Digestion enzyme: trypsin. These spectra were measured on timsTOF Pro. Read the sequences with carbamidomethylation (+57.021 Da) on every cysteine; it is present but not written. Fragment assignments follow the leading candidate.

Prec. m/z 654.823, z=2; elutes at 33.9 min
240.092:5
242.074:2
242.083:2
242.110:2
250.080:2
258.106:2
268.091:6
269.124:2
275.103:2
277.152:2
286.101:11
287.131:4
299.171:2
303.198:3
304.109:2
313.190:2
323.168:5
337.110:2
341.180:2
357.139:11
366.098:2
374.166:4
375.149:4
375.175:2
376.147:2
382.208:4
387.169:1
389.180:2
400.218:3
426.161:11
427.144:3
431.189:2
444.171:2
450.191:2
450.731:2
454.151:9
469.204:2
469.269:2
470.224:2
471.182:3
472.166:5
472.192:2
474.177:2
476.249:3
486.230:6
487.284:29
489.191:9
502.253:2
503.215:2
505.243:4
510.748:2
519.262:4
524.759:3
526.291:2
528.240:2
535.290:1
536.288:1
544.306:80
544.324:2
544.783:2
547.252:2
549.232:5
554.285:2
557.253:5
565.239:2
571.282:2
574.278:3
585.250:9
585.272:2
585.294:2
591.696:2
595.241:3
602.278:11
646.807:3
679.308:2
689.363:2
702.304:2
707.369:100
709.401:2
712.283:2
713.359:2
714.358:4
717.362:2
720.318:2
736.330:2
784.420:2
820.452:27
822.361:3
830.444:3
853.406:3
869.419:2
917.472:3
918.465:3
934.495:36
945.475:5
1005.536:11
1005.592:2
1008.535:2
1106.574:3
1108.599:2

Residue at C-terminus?
Lysine, i.e. K.

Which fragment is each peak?
303.198 = y3 +VGK, 487.284 = y5 +PS, 544.306 = y6 +G, 707.369 = y7 +Y, 820.452 = y8 +L, 934.495 = y9 +N, 1005.536 = y10 +A, 1106.574 = y11 +T, 304.109 = b3 +DST, 375.149 = b4 +A, 489.191 = b5 +N, 602.278 = b6 +L, 822.361 = b8 +YG, 469.269 = y5-H2O, 526.291 = y6-H2O, 689.363 = y7-H2O, 917.472 = y9-NH3, 544.783 = y11-H2O^2, 286.101 = b3-H2O, 357.139 = b4-H2O, 471.182 = b5-H2O, 472.166 = b5-NH3, 585.250 = b6-NH3, 574.278 = a6, 242.110 = int(GPS), 277.152 = int(LY), 299.171 = int(ANL), 341.180 = int(GPSV), 374.166 = int(STAN), 400.218 = int(TANL)

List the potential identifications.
{"DSTANLYGPSVGK": 0.99}

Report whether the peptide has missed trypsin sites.
Count: 0.

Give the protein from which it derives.
Intelectin (R4KZ31, Carassius auratus), residues 78 to 90 (not unique: other genes encoding it, 6).

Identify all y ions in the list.
y3, y5, y6, y7, y8, y9, y10 and y11.